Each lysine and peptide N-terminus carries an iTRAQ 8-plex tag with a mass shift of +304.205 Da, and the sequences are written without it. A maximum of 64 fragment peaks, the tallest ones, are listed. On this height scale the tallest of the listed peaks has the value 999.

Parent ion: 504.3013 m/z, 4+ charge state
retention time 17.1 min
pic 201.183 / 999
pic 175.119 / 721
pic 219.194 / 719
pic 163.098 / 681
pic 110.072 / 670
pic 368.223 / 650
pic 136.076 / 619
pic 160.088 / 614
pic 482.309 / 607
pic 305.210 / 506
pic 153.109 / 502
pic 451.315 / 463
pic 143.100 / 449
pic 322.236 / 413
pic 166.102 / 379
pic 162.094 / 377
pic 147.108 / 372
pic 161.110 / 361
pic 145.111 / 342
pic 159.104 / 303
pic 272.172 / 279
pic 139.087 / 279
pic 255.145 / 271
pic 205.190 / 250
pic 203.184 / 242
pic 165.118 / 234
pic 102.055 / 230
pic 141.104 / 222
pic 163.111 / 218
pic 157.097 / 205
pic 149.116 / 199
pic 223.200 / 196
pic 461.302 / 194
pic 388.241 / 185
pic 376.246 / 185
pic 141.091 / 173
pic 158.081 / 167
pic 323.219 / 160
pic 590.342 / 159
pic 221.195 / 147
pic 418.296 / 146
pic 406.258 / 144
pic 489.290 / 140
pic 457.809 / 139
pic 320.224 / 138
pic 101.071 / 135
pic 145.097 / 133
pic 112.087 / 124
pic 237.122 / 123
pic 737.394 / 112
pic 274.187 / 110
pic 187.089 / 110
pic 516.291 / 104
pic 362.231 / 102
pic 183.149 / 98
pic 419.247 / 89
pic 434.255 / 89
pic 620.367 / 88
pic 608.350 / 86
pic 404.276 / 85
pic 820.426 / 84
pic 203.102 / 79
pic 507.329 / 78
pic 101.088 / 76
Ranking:
* TTTETYVKPLPR (0.99)
Chemical formula: C77[13C]14H152N22[15N]2O26 | Precursor error: +2.0 ppm | Intensity explained: 28% | Bond coverage: 7 of 11 | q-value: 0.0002 | Measured neutral mass: 2013.176 Da | Order not fixed by the main ion series: T5-V7, P9-L10
Annotated peaks: imm E 102.055 | imm R-17 112.087 | imm Y 136.076 | y1 175.119 | y2-17 255.145 | y2 272.172 | whole tag 305.210 | y3-17 368.223 | b1 406.258 | y5^2 457.809 | y4 482.309 | b2-18 489.290 | b3-18 590.342 | b3 608.350 | b4 737.394 | b5-18 820.426

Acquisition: The sample was obtained from Acanthochromis polyacanthus. Enzyme used for proteolysis: trypsin. Instrument | Q Exactive HF.